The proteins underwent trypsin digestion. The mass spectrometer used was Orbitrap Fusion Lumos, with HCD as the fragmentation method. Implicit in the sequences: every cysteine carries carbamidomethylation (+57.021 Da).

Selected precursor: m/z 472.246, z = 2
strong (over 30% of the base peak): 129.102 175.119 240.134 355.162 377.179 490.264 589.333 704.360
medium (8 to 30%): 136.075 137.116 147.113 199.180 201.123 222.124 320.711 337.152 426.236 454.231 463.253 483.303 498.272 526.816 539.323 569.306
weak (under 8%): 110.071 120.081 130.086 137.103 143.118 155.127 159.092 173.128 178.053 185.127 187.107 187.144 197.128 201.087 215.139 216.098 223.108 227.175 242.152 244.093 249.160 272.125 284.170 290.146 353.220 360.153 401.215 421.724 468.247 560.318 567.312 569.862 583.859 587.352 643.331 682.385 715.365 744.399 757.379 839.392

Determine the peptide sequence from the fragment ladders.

The precursor at m/z 472.246, charge 2+, has a neutral mass of 942.477 Da.

y ladder from the C-terminus, baseline water + proton = 19.018:
y1 175.119: +156.101 = R
y2 290.146: +115.027 = D
y3 377.179: +87.033 = S
y4 490.264: +113.085 = L/I
y5 589.333: +99.069 = V
y6 704.360: +115.027 = D
From: last y ion; to: whole peptide (MH+); difference: 239.12 = a gap that this step does not resolve

We read the b series from the N-terminus, starting from a proton (1.007):
b? 240.134: +239.127 = a gap that this step does not resolve
b? 355.162: +115.028 = D
b? 454.231: +99.069 = V
b? 567.312: +113.081 = L/I
From the last b ion to the whole peptide (MH+, less water): 358.16 = a gap that this step does not resolve

These singly charged ions give only part of the sequence: {239.127}DVLSDR. Mass does not tell L from I, so L stands for either.

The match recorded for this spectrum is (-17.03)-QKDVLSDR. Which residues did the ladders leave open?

239.127 = (-17.03)-QK (calculated 239.127)
The peptide's calculated mass is 942.477 Da.

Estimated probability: 99%
Identified fragments: {"173.128": "LS-CO internal", "175.119": "y1", "201.123": "LS internal", "222.124": "b2-H2O", "223.108": "b2-NH3", "240.134": "b2", "290.146": "y2", "337.152": "b3-H2O", "355.162": "b3", "360.153": "y3-NH3", "377.179": "y3", "426.236": "a4", "454.231": "b4", "490.264": "y4", "539.323": "a5", "567.312": "b5", "589.333": "y5", "704.360": "y6"}